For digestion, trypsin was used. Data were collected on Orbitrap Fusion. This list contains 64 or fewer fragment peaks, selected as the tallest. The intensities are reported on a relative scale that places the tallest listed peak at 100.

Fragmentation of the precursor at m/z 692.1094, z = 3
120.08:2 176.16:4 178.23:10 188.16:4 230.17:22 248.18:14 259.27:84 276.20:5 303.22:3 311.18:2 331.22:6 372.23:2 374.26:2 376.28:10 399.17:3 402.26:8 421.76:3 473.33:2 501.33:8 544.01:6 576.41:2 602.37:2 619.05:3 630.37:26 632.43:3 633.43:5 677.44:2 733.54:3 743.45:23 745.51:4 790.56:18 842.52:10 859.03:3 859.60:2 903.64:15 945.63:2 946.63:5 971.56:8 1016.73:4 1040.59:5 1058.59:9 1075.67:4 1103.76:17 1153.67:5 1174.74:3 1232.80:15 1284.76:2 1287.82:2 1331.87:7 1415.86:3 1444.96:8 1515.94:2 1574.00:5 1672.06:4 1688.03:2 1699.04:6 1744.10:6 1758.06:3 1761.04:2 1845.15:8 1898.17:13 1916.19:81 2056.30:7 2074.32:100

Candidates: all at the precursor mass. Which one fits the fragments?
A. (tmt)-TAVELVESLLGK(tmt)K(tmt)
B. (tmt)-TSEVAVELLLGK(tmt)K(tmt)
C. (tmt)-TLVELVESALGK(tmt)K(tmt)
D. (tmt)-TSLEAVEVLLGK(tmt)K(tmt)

(tmt)-TAVELVESLLGK(tmt)K(tmt), choice A.

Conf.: confident
Fragment assignments:
- cleaved tag, 230.17
- a1, 303.22
- b1, 331.22
- a2, 374.26
- y1, 376.28
- b2, 402.26
- a3, 473.33
- b3, 501.33
- a4, 602.37
- b4, 630.37
- y2, 733.54
- b5, 743.45
- y3, 790.56
- b6, 842.52
- y4, 903.64
- b7, 971.56
- y5, 1016.73
- b8-H2O, 1040.59
- b8, 1058.59
- y6, 1103.76
- b9-H2O, 1153.67
- y7, 1232.80
- b10, 1284.76
- y8, 1331.87
- y9, 1444.96
- y10, 1574.00
- b12, 1699.04
- y12, 1744.10
- prec, 2074.32